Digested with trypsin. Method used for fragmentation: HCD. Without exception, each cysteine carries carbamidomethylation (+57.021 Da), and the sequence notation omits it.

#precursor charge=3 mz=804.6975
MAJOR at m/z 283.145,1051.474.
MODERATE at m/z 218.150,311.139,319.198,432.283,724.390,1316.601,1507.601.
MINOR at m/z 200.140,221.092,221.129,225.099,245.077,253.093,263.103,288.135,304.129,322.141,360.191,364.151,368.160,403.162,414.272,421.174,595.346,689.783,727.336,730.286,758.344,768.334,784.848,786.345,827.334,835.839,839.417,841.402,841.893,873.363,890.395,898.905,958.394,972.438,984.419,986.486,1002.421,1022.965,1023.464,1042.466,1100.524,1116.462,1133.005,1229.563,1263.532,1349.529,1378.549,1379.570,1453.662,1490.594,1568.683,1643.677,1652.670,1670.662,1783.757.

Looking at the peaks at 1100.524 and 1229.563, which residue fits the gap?
The peaks are 129.039 apart, matching glutamate (E) with residue mass 129.043.

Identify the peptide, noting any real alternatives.
1. FYGTFDLDHSENFDEYLTAK (prob. 99%)

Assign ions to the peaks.
218.150 [y2], 319.198 [y3], 432.283 [y4], 595.346 [y5], 724.390 [y6], 839.417 [y7], 986.486 [y8], 1100.524 [y9], 1229.563 [y10], 1316.601 [y11], 1453.662 [y12], 727.336 [y12 2+], 1568.683 [y13], 784.848 [y13 2+], 898.905 [y15 2+], 972.438 [y16 2+], 1022.965 [y17 2+], 1051.474 [y18 2+], 1133.005 [y19 2+], 311.139 [b2], 368.160 [b3], 200.140 [y2-H2O], 414.272 [y4-H2O], 890.395 [y15-NH3 2+], 1042.466 [y18-H2O 2+], 835.839 [b14-H2O 2+], 283.145 [a2], 221.092 [internal YG], 225.099 [internal HS], 245.077 [internal DE], 253.093 [internal DH], 263.103 [internal FD], 304.129 [internal YGT-H2O], 322.141 [internal YGT], 364.151 [internal TFD], 421.174 [internal GTFD], 1023.464 [y17 2+ iso1]

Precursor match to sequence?
+4.7 ppm, based on a calculated m/z of 804.6937.

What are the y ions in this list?
y2, y3, y4, y5, y6, y7, y8, y9, y10, y11, y12, y13, y15, y16, y17, y18 and y19.

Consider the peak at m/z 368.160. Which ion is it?
The ion b3 gives the peak at m/z 368.160; it corresponds to the first 3 residues (FYG), charge 1+.